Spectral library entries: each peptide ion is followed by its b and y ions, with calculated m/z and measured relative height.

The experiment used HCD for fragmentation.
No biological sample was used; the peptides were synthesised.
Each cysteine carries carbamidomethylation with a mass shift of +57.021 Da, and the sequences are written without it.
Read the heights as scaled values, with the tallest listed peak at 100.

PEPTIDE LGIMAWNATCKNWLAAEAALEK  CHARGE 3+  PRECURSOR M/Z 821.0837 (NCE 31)
peak 147.113 / 31 = y1
peak 171.113 / 19 = b2
peak 276.155 / 20 = y2
peak 284.197 / 75 = b3
peak 389.239 / 25 = y3
peak 460.277 / 25 = y4
peak 486.274 / 14 = b5
peak 531.314 / 27 = y5
peak 660.356 / 19 = y6
peak 672.354 / 10 = b6
peak 680.829 / 7 = b12++
peak 731.393 / 44 = y7
peak 773.868 / 7 = b13++
peak 786.397 / 7 = b7
peak 802.430 / 100 = y8
peak 802.909 / 10 = y14++
peak 838.427 / 10 = y15++
peak 857.434 / 5 = b8
peak 895.449 / 31 = y16++
peak 915.515 / 46 = y9
peak 988.488 / 34 = y17++
peak 1024.007 / 27 = y18++
peak 1089.527 / 37 = y19++
peak 1101.594 / 20 = y10
peak 1174.580 / 14 = y21++
peak 1215.637 / 19 = y11
peak 1246.607 / 10 = b11
peak 1343.732 / 7 = y12
peak 1503.762 / 5 = y13

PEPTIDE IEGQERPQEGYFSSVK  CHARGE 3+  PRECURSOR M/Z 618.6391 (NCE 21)
peak 243.134 / 28 = b2
peak 300.155 / 1 = b3
peak 428.214 / 2 = b4
peak 571.280 / 2 = y10++
peak 649.330 / 3 = y11++
peak 713.852 / 8 = y12++
peak 777.881 / 3 = y13++
peak 787.398 / 1 = y7
peak 806.392 / 100 = y14++
peak 870.913 / 28 = y15++

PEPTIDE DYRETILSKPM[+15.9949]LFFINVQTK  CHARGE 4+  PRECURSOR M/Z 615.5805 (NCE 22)
peak 147.113 / 5 = y1
peak 248.160 / 5 = y2
peak 295.169 / 8 = y5++
peak 333.148 / 8 = b5++
peak 351.711 / 15 = y6++
peak 376.219 / 5 = y3
peak 389.690 / 10 = b6++
peak 425.245 / 18 = y7++
peak 446.232 / 12 = b7++
peak 450.896 / 10 = b11+++
peak 475.287 / 20 = y4
peak 488.590 / 12 = b12+++
peak 498.779 / 8 = y8++
peak 537.613 / 25 = b13+++
peak 561.316 / 10 = y14+++
peak 586.636 / 12 = b14+++
peak 589.330 / 90 = y5
peak 602.322 / 10 = b10++
peak 624.331 / 2 = b15+++
peak 665.289 / 32 = b5
peak 675.840 / 20 = b11++
peak 677.365 / 5 = y11++
peak 695.368 / 5 = b17+++
peak 702.414 / 58 = y6
peak 727.742 / 8 = y18+++
peak 732.382 / 100 = b12++
peak 741.413 / 5 = y12++
peak 778.373 / 52 = b6
peak 784.929 / 45 = y13++
peak 805.916 / 67 = b13++
peak 841.471 / 75 = y14++
peak 849.483 / 67 = y7
peak 879.450 / 62 = b14++
peak 891.457 / 15 = b7
peak 935.992 / 10 = b15++
peak 978.489 / 10 = b8
peak 993.014 / 5 = b16++
peak 996.551 / 5 = y8

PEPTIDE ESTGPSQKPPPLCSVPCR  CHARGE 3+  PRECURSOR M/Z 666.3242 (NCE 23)
peak 216.605 / 5 = y3++
peak 217.082 / 6 = b2
peak 318.130 / 5 = b3
peak 375.151 / 10 = b4
peak 389.670 / 17 = y6++
peak 432.202 / 47 = y3
peak 494.739 / 6 = y8++
peak 505.251 / 2 = b10++
peak 531.271 / 9 = y4
peak 543.265 / 16 = y9++
peak 559.236 / 1 = b6
peak 591.792 / 87 = y10++
peak 610.320 / 6 = b12++
peak 618.303 / 36 = y5
peak 655.839 / 47 = y11++
peak 687.294 / 2 = b7
peak 690.335 / 4 = b13++
peak 719.868 / 18 = y12++
peak 763.384 / 15 = y13++
peak 778.333 / 45 = y6
peak 783.385 / 2 = b15++
peak 811.911 / 100 = y14++
peak 815.389 / 7 = b8
peak 840.421 / 65 = y15++
peak 890.945 / 26 = y16++
peak 912.442 / 2 = b9
peak 988.470 / 14 = y8
peak 1085.523 / 4 = y9
peak 1182.576 / 11 = y10

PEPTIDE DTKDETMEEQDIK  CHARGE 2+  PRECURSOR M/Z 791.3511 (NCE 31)
peak 147.113 / 34 = y1
peak 260.197 / 73 = y2
peak 375.224 / 9 = y3
peak 460.204 / 31 = b4
peak 503.282 / 6 = y4
peak 589.246 / 10 = b5
peak 632.325 / 28 = y5
peak 683.314 / 69 = y11++
peak 690.294 / 7 = b6
peak 733.838 / 95 = y12++
peak 761.368 / 38 = y6
peak 892.408 / 34 = y7
peak 993.456 / 49 = y8
peak 1079.420 / 9 = b9
peak 1122.498 / 42 = y9
peak 1207.478 / 7 = b10
peak 1237.525 / 100 = y10
peak 1322.505 / 44 = b11

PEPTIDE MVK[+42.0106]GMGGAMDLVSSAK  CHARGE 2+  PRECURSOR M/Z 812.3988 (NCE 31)
peak 147.113 / 6 = y1
peak 218.150 / 6 = y2
peak 231.116 / 12 = b2
peak 305.182 / 9 = y3
peak 392.214 / 42 = y4
peak 401.222 / 37 = b3
peak 458.243 / 21 = b4
peak 491.282 / 20 = y5
peak 589.284 / 2 = b5
peak 604.366 / 19 = y6
peak 697.344 / 21 = y14++
peak 719.393 / 14 = y7
peak 850.434 / 16 = y8
peak 921.471 / 11 = y9
peak 978.492 / 25 = y10
peak 1035.514 / 87 = y11
peak 1166.554 / 32 = y12
peak 1223.576 / 100 = y13
peak 1393.681 / 24 = y14

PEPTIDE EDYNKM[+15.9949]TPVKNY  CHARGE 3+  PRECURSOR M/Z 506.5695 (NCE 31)
peak 182.081 / 38 = y1
peak 245.077 / 14 = b2
peak 296.124 / 21 = y2
peak 310.674 / 50 = y5++
peak 361.198 / 3 = y6++
peak 424.219 / 55 = y3
peak 434.715 / 2 = y7++
peak 498.763 / 9 = y8++
peak 523.287 / 19 = y4
peak 555.784 / 8 = y9++
peak 620.340 / 100 = y5
peak 637.316 / 17 = y10++
peak 650.278 / 5 = b5
peak 668.814 / 6 = b11++
peak 694.829 / 6 = y11++
peak 721.388 / 14 = y6
peak 898.361 / 3 = b7

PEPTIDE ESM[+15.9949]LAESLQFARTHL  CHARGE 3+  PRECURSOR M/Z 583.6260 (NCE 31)
peak 132.102 / 14 = y1
peak 217.082 / 5 = b2
peak 269.161 / 9 = y2
peak 364.117 / 9 = b3
peak 370.208 / 5 = y3
peak 372.711 / 5 = y6++
peak 436.741 / 7 = y7++
peak 477.201 / 1 = b4
peak 493.283 / 11 = y8++
peak 526.310 / 9 = y4
peak 536.799 / 31 = y9++
peak 597.347 / 22 = y5
peak 601.320 / 56 = y10++
peak 636.838 / 100 = y11++
peak 693.380 / 46 = y12++
peak 744.415 / 32 = y6
peak 766.898 / 6 = y13++
peak 872.474 / 22 = y7
peak 985.558 / 4 = y8
peak 1072.590 / 6 = y9
peak 1201.632 / 1 = y10
peak 1272.670 / 2 = y11

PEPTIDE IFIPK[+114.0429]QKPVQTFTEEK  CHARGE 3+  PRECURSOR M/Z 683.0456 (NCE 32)
peak 147.113 / 10 = y1
peak 261.160 / 58 = b2
peak 276.155 / 9 = y2
peak 357.221 / 2 = b5++
peak 374.244 / 2 = b3
peak 405.198 / 3 = y3
peak 506.246 / 9 = y4
peak 539.774 / 2 = y9++
peak 603.822 / 2 = y10++
peak 653.314 / 6 = y5
peak 754.362 / 9 = y6
peak 788.920 / 9 = y12++
peak 837.446 / 100 = y13++
peak 882.420 / 6 = y7
peak 893.989 / 16 = y14++
peak 967.523 / 2 = y15++
peak 981.489 / 3 = y8
peak 1078.542 / 27 = y9
peak 1206.636 / 6 = y10
peak 1334.695 / 5 = y11

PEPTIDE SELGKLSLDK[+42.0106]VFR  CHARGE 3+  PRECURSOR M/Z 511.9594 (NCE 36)
peak 175.119 / 18 = y1
peak 217.082 / 53 = b2
peak 296.184 / 3 = y4++
peak 322.187 / 31 = y2
peak 330.166 / 2 = b3
peak 410.240 / 1 = y6++
peak 421.256 / 31 = y3
peak 515.282 / 1 = b5
peak 574.345 / 13 = y9++
peak 591.361 / 44 = y4
peak 602.856 / 15 = y10++
peak 628.366 / 4 = b6
peak 659.398 / 9 = y11++
peak 706.388 / 45 = y5
peak 715.398 / 5 = b7
peak 819.472 / 27 = y6
peak 828.483 / 1 = b8
peak 906.504 / 100 = y7
peak 1019.588 / 71 = y8
peak 1147.683 / 2 = y9
peak 1204.705 / 3 = y10

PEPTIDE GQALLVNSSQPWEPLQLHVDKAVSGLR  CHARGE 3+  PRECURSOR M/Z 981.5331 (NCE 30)
peak 175.119 / 9 = y1
peak 186.087 / 20 = b2
peak 257.124 / 49 = b3
peak 345.224 / 2 = y3
peak 370.208 / 27 = b4
peak 432.257 / 5 = y4
peak 483.293 / 14 = b5
peak 531.325 / 4 = y5
peak 541.309 / 2 = y10++
peak 582.361 / 9 = b6
peak 602.362 / 5 = y6
peak 730.457 / 16 = y7
peak 766.949 / 41 = y14++
peak 831.470 / 9 = y15++
peak 845.484 / 10 = y8
peak 870.468 / 2 = b9
peak 924.510 / 5 = y16++
peak 944.552 / 7 = y9
peak 973.036 / 100 = y17++
peak 1037.066 / 5 = y18++
peak 1080.582 / 18 = y19++
peak 1081.611 / 18 = y10
peak 1124.098 / 18 = y20++
peak 1181.119 / 42 = y21++
peak 1194.695 / 10 = y11
peak 1230.653 / 34 = y22++
peak 1287.195 / 10 = y23++
peak 1379.256 / 5 = y25++
peak 1532.891 / 20 = y14

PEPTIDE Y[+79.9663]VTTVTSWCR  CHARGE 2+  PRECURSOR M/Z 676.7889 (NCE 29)
peak 175.119 / 10 = y1
peak 335.150 / 6 = y2
peak 343.105 / 27 = b2
peak 444.153 / 19 = b3
peak 521.229 / 9 = y3
peak 545.201 / 3 = b4
peak 608.261 / 25 = y4
peak 709.309 / 100 = y5
peak 808.377 / 41 = y6
peak 909.425 / 46 = y7
peak 1010.472 / 66 = y8

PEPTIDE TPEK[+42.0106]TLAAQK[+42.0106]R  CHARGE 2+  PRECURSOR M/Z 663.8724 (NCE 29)
peak 175.119 / 13 = y1
peak 199.108 / 25 = b2
peak 300.155 / 13 = b5++
peak 328.150 / 11 = b3
peak 345.224 / 11 = y2
peak 473.283 / 26 = y3
peak 498.256 / 36 = b4
peak 500.301 / 4 = y8++
peak 544.320 / 62 = y4
peak 564.822 / 3 = y9++
peak 599.304 / 16 = b5
peak 613.349 / 72 = y10++
peak 615.357 / 83 = y5
peak 712.388 / 4 = b6
peak 728.441 / 65 = y6
peak 783.425 / 7 = b7
peak 829.489 / 100 = y7
peak 854.462 / 3 = b8
peak 999.595 / 35 = y8
peak 1128.637 / 27 = y9